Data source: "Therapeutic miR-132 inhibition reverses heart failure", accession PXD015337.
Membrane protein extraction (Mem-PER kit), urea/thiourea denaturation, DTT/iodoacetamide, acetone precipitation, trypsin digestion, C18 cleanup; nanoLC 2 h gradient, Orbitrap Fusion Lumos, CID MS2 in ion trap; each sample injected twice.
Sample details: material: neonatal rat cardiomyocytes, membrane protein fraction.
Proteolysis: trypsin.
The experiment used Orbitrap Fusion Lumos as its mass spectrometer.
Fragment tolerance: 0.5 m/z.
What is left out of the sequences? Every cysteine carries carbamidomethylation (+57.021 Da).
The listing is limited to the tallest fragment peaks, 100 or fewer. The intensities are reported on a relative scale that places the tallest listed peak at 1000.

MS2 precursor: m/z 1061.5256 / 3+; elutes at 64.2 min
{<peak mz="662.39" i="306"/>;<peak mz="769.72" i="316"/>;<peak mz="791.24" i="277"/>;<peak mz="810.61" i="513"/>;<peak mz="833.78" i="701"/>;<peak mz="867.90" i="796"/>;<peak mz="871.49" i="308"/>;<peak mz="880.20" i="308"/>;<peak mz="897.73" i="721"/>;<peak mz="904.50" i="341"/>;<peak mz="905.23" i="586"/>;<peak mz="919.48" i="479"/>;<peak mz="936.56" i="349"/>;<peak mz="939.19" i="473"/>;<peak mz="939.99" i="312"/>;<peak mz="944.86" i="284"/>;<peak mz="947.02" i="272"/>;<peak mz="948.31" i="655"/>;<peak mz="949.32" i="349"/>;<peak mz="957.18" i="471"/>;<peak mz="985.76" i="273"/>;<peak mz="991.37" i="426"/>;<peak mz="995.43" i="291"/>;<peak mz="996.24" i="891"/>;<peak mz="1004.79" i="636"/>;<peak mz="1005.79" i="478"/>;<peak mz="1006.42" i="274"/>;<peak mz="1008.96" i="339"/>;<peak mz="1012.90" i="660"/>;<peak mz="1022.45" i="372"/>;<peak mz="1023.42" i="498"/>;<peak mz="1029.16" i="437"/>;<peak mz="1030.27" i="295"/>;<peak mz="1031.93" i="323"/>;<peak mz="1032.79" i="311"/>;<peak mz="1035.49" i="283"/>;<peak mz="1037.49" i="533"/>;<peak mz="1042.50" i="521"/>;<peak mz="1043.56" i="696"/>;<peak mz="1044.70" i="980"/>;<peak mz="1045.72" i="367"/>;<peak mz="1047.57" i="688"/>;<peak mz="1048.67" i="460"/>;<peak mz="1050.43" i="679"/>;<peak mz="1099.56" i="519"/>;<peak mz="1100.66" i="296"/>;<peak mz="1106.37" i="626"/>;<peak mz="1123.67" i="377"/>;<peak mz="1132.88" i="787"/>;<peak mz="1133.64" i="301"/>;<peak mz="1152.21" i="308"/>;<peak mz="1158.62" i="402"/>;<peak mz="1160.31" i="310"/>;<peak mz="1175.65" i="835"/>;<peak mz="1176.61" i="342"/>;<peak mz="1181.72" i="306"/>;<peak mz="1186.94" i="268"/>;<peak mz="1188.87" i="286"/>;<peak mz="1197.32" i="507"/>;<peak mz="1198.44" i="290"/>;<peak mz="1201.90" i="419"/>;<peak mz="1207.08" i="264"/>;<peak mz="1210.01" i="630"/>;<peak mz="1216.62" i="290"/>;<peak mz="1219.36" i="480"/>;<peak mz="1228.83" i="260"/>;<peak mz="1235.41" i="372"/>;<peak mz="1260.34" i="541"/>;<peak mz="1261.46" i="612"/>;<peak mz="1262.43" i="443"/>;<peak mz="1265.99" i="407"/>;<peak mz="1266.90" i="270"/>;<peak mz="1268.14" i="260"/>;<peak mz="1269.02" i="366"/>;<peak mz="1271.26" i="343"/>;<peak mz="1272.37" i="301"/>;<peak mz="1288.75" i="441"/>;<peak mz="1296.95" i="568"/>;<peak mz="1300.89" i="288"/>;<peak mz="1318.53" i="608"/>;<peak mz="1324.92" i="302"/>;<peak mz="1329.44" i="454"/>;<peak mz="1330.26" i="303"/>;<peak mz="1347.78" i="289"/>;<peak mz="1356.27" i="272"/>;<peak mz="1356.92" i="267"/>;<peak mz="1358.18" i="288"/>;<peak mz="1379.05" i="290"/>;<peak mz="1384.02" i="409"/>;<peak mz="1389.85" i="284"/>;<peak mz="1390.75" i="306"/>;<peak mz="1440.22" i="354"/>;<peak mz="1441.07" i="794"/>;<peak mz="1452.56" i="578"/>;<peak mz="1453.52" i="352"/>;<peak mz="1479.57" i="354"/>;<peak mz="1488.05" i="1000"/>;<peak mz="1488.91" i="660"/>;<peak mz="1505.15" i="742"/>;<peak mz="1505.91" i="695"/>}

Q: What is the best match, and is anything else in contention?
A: AHAFVVQQREEELQQTLQQEQNMLER (prob. 99%)

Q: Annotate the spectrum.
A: 1488.05 = y24++, 1175.65 = y9, 1132.88 = b19++, 897.73 = b15++, 1047.57 = y8, 948.31 = b16++, 1004.79 = b17++, 1261.46 = b21++, 1452.56 = y23++, 1037.49 = b9, 1197.32 = b20++, 919.48 = y7, 1048.67 = y8 isotope, 1329.44 = y21++, 1288.75 = y10, 1384.02 = b23++, 1440.22 = b24++, 1176.61 = y9 isotope, 1008.96 = y16++, 769.72 = b13++, 880.20 = y14++, 662.39 = y5, 1390.75 = y11 isotope, 995.43 = b17-H2O++, 1379.05 = y22++, 1389.85 = y11, 944.86 = y15++

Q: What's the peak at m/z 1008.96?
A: Peak m/z 1008.96 -> y16++: the last 16 residues (EELQQTLQQEQNMLER), charge 2+.

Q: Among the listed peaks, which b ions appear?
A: b9, b13, b15, b16, b17, b19, b20, b21, b23 and b24.